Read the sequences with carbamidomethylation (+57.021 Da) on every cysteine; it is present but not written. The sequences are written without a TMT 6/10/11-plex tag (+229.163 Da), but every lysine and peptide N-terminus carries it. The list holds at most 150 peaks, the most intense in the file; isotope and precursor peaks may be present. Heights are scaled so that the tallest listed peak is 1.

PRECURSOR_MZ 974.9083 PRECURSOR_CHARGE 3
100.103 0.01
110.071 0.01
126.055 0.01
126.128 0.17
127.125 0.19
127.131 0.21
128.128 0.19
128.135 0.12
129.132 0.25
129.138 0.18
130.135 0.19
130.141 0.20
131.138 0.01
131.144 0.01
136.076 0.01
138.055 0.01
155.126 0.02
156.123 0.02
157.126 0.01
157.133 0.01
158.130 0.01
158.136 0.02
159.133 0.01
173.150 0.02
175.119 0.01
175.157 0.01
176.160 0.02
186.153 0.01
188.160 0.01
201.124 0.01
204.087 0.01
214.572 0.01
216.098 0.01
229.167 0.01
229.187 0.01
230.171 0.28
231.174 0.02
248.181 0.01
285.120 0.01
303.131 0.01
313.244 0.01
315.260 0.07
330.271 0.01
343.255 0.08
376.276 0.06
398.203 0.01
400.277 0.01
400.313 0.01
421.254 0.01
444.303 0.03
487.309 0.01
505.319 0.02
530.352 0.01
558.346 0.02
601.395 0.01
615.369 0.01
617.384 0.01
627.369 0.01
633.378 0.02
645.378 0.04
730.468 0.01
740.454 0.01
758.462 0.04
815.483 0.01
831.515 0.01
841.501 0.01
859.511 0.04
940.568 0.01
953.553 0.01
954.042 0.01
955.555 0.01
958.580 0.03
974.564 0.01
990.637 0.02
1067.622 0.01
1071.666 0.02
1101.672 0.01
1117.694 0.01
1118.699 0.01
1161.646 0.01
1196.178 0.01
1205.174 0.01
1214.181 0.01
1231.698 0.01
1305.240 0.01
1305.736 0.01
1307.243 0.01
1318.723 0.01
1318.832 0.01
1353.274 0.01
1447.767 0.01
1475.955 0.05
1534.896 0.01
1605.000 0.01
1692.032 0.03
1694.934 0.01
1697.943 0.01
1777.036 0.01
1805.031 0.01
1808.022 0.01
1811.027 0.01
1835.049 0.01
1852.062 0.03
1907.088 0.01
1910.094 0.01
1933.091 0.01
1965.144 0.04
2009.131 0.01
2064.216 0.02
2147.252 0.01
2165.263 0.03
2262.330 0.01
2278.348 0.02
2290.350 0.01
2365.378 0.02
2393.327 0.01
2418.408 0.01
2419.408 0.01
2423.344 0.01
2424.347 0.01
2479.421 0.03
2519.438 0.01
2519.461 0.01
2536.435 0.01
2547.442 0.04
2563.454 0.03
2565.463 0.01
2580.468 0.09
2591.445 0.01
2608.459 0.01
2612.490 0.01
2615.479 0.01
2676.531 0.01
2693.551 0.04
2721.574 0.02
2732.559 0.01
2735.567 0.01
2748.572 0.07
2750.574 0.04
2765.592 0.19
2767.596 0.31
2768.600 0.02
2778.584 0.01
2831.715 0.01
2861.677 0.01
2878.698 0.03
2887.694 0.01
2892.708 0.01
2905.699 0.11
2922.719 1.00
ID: ITNSLTVLCSEKQKQEK
Posterior probability: 0.99
PTMs: only the fixed ones | Formula: C116[13C]16H228N28[15N]4O38S | Calculated mass: 2921.7031 Da | Precursor mass error: -0.0 ppm | Intensity explained: 75% | Organism: Homo sapiens | Precursor neutral mass: 2921.703 Da | Residues the ladder does not order: none
Identified fragments:
m/z 126.128: reporter ion
m/z 127.125: reporter ion
m/z 127.131: reporter ion
m/z 128.128: reporter ion
m/z 128.135: reporter ion
m/z 129.132: reporter ion
m/z 129.138: reporter ion
m/z 130.135: reporter ion
m/z 130.141: reporter ion
m/z 131.138: reporter ion
m/z 131.144: reporter ion
m/z 230.171: cleaved tag
m/z 231.174: cleaved tag isotope
m/z 285.120: internal-TNS-H2O
m/z 303.131: internal-TNS
m/z 315.260: a1
m/z 343.255: b1
m/z 376.276: y1
m/z 444.303: b2
m/z 487.309: y2-H2O
m/z 505.319: y2
m/z 530.352: a3
m/z 558.346: b3
m/z 615.369: y3-H2O
m/z 617.384: a4
m/z 627.369: b4-H2O
m/z 633.378: y3
m/z 645.378: b4
m/z 730.468: a5
m/z 740.454: b5-H2O
m/z 758.462: b5
m/z 831.515: a6
m/z 841.501: b6-H2O
m/z 859.511: b6
m/z 940.568: b7-H2O
m/z 958.580: b7
m/z 990.637: y4
m/z 1071.666: b8
m/z 1101.672: y5-NH3
m/z 1118.699: y5
m/z 1231.698: b9
m/z 1318.723: b10
m/z 1447.767: b11
m/z 1475.955: y6
m/z 1605.000: y7
m/z 1692.032: y8
m/z 1777.036: a12
m/z 1805.031: b12
m/z 1835.049: y9-NH3
m/z 1852.062: y9
m/z 1933.091: b13
m/z 1965.144: y10
m/z 2064.216: y11
m/z 2147.252: y12-H2O
m/z 2165.263: y12
m/z 2278.348: y13
m/z 2290.350: b14
m/z 2365.378: y14
m/z 2418.408: b15
m/z 2419.408: b15 isotope
m/z 2479.421: y15
m/z 2519.461: a16
m/z 2547.442: b16
m/z 2563.454: y16-NH3
m/z 2580.468: y16
m/z 2922.719: precursor

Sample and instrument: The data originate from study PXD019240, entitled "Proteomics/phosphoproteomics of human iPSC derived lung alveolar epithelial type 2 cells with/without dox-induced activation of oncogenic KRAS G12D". Sample origin: Homo sapiens. Sample details: strain: iPSC line with NKX2-1 GFP and SFTPC tdTomato reporters; material: iPSC-derived alveolar epithelial type 2 cells; genotype: doxycycline-inducible KRAS G12D in AAVS1; extract: whole proteome; tmt mix: doxycycline vs vehicle. Enzyme used for proteolysis: trypsin. For these measurements the instrument was Q Exactive HF-X. The peak lists were processed by MaxQuant, which moves fragments of known charge to their 1+ m/z.